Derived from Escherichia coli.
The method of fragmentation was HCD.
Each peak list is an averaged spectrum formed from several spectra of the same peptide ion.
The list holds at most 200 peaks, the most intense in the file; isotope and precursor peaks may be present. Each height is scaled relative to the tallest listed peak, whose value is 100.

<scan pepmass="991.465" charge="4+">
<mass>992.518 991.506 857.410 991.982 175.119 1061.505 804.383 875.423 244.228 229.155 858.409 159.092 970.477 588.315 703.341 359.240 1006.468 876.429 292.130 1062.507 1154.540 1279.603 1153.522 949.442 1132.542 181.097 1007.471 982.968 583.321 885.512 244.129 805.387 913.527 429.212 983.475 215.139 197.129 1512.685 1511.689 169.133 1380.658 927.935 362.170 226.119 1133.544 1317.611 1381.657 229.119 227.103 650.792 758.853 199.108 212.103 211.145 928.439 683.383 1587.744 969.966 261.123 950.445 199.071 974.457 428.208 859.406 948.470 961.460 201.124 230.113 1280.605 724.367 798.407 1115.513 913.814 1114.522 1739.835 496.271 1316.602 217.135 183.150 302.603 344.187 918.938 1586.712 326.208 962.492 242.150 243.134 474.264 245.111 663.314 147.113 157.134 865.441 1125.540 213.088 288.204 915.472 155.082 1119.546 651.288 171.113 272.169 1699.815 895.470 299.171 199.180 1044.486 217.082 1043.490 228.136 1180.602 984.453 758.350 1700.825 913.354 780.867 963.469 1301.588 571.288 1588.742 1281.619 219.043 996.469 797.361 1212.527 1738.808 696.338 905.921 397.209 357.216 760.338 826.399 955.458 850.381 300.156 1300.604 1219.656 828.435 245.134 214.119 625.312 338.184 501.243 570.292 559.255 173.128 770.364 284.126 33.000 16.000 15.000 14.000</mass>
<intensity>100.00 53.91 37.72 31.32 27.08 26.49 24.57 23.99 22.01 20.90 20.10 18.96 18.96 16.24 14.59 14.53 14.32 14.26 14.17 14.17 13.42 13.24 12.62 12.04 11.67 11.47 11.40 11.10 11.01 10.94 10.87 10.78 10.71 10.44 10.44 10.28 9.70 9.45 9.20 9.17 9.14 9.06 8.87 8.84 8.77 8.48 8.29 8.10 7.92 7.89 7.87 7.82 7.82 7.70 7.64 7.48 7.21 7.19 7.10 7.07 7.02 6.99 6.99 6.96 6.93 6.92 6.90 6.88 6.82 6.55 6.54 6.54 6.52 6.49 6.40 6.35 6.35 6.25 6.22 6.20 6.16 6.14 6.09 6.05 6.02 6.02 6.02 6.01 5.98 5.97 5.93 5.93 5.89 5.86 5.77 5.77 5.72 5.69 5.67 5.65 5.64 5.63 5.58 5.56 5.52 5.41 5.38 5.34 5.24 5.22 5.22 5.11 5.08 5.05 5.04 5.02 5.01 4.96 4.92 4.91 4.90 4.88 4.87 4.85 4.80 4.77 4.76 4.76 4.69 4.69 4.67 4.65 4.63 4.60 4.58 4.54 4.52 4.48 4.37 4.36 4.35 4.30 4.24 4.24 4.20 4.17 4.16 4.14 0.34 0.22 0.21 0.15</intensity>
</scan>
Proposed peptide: LSHYFSDVGFYQ[+0.9840]AAIPTYYGGIMTFAWATDNDALR, probability 99%
Chemical formula: C185H256N42O54S; Calculated mass: 3961.8298 Da; Protein: Polyamine aminopropyltransferase (speE, P09158); Residues whose order the peaks leave open: L1-S2, F5-D7, Q12-A13, I15-Y19, G20-I22
Fragment assignments: imm W = 159.092; a2 = 173.128; y1 = 175.119; b2 = 201.124; internal-GGI = 228.136; y4-NH3++ = 229.119; y2 = 288.204; internal-DAL = 300.156; b3 = 338.184; y3 = 359.240; internal-PTY = 362.170; y8-H2O++ = 429.212; y4 = 474.264; b4 = 501.243; y5-H2O = 570.292; y5-NH3 = 571.288; y5 = 588.315; y6 = 703.341; b13++ = 758.853; y7 = 804.383; y7 13C = 805.387; b7 = 850.381; y8-H2O = 857.410; y8-H2O 13C = 858.409; y8-H2O 13C2 = 859.406; y8 = 875.423; y8 13C = 876.429; b8 = 949.442; b8 13C = 950.445; b9 = 1006.468; b9 13C = 1007.471; y9-H2O = 1043.490; y9-NH3 = 1044.486; y9 = 1061.505; y9 13C = 1062.507; y10-H2O = 1114.522; y10-NH3 = 1115.513; a10 = 1125.540; y10 = 1132.542; y10 13C = 1133.544; b10 = 1153.522; b10 13C = 1154.540; y11 = 1279.603; y11 13C = 1280.605; y11 13C2 = 1281.619; b11 = 1316.602; b11 13C = 1317.611; y12 = 1380.658; y12 13C = 1381.657; y13 = 1511.689; y13 13C = 1512.685; b14 = 1587.744; b14 13C = 1588.742; y16 = 1738.808; y16 13C = 1739.835